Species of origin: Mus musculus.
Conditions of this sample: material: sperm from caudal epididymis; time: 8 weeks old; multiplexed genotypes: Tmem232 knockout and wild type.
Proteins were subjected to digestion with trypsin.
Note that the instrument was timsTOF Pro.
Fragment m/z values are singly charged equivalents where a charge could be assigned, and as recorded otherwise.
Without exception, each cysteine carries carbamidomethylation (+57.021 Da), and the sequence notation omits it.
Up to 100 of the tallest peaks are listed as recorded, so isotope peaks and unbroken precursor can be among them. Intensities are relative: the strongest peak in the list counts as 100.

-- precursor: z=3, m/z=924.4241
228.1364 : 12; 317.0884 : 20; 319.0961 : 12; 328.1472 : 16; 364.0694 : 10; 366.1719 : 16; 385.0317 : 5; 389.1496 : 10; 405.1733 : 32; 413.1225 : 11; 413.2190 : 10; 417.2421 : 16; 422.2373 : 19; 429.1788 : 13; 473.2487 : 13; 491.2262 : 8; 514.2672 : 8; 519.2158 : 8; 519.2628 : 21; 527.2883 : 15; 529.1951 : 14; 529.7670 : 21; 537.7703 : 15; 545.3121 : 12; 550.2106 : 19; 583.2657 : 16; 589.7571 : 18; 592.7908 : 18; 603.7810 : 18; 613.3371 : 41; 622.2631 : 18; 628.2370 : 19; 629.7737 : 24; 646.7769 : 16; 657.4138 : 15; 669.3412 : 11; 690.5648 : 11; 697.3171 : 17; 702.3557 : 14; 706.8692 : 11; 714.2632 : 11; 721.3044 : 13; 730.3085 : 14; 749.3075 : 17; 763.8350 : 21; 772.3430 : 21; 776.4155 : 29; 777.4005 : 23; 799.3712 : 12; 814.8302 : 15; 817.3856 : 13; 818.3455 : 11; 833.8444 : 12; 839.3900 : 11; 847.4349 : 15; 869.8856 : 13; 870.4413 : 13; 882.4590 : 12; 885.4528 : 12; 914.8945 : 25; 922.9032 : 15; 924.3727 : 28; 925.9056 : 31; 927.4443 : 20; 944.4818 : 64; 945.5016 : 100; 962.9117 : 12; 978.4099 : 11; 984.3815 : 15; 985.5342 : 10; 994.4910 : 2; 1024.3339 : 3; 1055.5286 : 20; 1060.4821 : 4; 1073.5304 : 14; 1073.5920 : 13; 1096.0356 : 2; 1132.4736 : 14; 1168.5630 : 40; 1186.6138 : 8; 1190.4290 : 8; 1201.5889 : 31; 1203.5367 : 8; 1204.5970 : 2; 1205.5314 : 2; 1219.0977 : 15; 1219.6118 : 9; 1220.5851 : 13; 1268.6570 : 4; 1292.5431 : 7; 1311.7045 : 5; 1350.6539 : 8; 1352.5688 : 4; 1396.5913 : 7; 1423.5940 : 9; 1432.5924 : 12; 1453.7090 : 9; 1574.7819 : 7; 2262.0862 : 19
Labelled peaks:
| m/z | ion |
|---|---|
| 317.0884 | b3-H2O |
| 366.1719 | internal HDI |
| 405.1733 | internal FQE |
| 413.2190 | y3 |
| 592.7908 | y10-NH3++ |
| 613.3371 | y5 |
| 646.7769 | b12++ |
| 776.4155 | y6 |
| 847.4349 | y7 |
| 927.4443 | y8-NH3 |
| 944.4818 | y8 |
| 962.9117 | b17++ |
| 1055.5286 | y9-H2O |
| 1073.5304 | y9 |
| 1168.5630 | y20++ |
| 1201.5889 | y10 |
| 1205.5314 | b11 |
| 1219.0977 | y21++ |
| 1292.5431 | b12 |
| 1423.5940 | b13 |
| 2262.0862 | y19-NH3 |
Best candidate: SSCTGYIAHDISMFQEPAYSLHTR
ID confidence: 0.99
Modifications: only the fixed ones; Chemical formula: C120H179N33O39S2; Precursor mass error: +0.9 ppm; Share of listed intensity explained: 29%; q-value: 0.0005; Precursor neutral mass: 2770.250 Da